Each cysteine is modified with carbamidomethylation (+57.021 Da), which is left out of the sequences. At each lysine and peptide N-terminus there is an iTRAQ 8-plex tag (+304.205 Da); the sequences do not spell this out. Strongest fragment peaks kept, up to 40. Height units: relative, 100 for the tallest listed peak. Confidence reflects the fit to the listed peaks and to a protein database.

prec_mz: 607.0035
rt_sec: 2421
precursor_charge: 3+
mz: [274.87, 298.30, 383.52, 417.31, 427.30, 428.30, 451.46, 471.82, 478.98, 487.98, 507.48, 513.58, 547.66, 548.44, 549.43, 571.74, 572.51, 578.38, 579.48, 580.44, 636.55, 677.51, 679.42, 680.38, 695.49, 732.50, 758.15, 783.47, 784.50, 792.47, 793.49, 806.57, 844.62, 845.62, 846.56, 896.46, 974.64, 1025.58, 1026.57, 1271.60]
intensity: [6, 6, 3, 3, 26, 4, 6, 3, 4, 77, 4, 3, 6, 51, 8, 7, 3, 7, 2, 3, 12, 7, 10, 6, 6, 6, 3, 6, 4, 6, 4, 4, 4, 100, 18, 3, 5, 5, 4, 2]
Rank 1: ASDPGLPAEEPK (firm, 99%)
PTMs: only the fixed ones; Calculated monoisotopic mass: 1817.9985 Da; Mass error: -5.4 ppm; Intensity explained: 72%; Bonds covered: 8 of 11; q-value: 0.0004
Labelled peaks:
  451.46 y1
  548.44 y2
  274.87 y2++
  677.51 y3
  806.57 y4
  974.64 y6
  487.98 y6++
  578.38 b3
  732.50 b5
  845.62 b6
  471.82 b7++
  507.48 b8++
  1271.60 b10
  636.55 b10++
  478.98 y6-H2O++
  549.43 y2 isotope
  579.48 b3 isotope
  846.56 b6 isotope

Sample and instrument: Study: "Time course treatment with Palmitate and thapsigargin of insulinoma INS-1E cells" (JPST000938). Sample organism: Rattus rattus. Experimental condition: material: INS-1E insulinoma cells; strain: INS-1E. The digestion used trypsin. Instrument = LTQ Orbitrap Velos; fragmentation = CID. Fragment masses are of low resolution, good to about 0.5 m/z.